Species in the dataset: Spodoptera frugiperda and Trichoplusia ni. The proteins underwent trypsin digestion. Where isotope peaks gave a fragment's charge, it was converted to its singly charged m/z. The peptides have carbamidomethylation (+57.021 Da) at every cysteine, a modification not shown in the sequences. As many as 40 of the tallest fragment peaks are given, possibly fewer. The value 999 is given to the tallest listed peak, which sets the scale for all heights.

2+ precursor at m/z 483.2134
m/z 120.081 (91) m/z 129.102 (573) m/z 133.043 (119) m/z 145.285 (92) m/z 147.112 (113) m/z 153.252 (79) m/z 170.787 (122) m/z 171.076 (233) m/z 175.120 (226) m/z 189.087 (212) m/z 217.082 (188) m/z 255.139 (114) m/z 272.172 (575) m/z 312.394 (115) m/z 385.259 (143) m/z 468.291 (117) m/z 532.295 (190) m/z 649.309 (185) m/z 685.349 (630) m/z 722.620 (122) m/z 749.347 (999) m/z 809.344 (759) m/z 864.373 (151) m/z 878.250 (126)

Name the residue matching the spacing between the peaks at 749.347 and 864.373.
A residue mass of 115.027, that of aspartate (D), matches the observed gap of 115.026.

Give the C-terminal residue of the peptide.
Arginine, i.e. R.

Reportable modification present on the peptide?
Yes. To report: oxidation on M5.

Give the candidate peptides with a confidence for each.
#1 TDGCM[Oxidation]LPR: confident, 99%

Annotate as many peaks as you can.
{"imm(C(cam))": 133.043, "y1": 175.120, "a2": 189.087, "b2": 217.082, "y2": 272.172, "y3": 385.259, "y4": 532.295, "y6-CH4SO": 685.349, "y6": 749.347, "y7": 864.373}